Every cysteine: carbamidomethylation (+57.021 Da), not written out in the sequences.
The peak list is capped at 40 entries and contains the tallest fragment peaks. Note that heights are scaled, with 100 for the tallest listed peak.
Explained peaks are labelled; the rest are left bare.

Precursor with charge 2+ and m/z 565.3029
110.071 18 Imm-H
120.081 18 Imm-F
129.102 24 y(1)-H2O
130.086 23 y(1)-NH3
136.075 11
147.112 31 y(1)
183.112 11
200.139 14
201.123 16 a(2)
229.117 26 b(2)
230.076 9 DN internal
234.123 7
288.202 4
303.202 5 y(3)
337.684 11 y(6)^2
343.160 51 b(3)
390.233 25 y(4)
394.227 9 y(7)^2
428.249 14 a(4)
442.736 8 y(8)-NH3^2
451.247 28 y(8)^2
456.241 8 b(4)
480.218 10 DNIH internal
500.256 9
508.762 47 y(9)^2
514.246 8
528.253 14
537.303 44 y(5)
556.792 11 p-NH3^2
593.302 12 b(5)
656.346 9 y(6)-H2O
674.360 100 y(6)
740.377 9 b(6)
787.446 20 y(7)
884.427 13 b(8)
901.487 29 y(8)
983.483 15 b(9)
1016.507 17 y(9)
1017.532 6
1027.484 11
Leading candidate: LDNIHFSGVK (99%)
Modified residues: none | Chemical formula: C51H80N14O15 | Matched intensity: 87% | From protein: Interleukin-1 receptor type 1 (IL1R1, P14778) | Protein positions: 169-178 | Observed mass: 1128.591 Da | Order not fixed by the main ion series: none

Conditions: The material is from Homo sapiens. Spectra were acquired by HCD fragmentation.